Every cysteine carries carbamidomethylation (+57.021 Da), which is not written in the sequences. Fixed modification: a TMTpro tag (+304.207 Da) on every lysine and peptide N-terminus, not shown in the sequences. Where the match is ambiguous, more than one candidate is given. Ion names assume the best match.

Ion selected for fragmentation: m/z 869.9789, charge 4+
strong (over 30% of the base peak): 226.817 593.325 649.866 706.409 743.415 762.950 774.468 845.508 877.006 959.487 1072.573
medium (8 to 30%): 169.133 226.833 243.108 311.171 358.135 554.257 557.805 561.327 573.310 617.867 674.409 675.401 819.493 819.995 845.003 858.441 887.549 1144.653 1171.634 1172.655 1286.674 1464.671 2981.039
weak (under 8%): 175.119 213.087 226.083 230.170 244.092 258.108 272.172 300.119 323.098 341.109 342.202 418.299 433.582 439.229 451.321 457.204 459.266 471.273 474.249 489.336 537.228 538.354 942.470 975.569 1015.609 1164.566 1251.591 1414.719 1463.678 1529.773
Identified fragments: 175.119 y1 +R, 459.266 y4 +NGI, 573.310 y5 +N, 743.415 y7 +GL, 858.441 y8 +D, 959.487 y9 +T, 1072.573 y10 +I, 1171.634 y11 +V, 1286.674 y12 +D, 1414.719 y13 +Q, 557.805 b4^2, 593.325 b5^2 +A, 649.866 b6^2 +I, 706.409 b7^2 +I, 762.950 b8^2 +I, 819.493 b9^2 +L, 877.006 b10^2 +D, 942.470 y9-NH3, 213.087 int(DP), 243.108 int(NQ), 244.092 int(QD), 311.171 int(PVN), 342.202 int(ILD), 358.135 int(NQD), 439.229 int(PVNQ), 457.204 int(VNQD), 554.257 int(PVNQD), 819.995 b9^2 iso1
Proposed peptides:
* M[Oxidation]KDDAIIILDPVNQDVITDGLNNGIR - 99%
Mass error: +0.7 ppm; Precursor neutral mass: 3475.886 Da
Further peaks fit a co-eluting peptide: IAGEVIQEPDSGFNPFQMAPR (3+, m/z 869.78): 272.172 y2, 474.249 y4, 489.336 b2, 675.401 b4, 774.468 b5, 887.549 b6, 1015.609 b7, 1144.653 b8, 1164.566 y10, 1251.591 y11, 1463.678 y13

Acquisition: Enzyme: trypsin. MS/MS acquired on Orbitrap Fusion Lumos.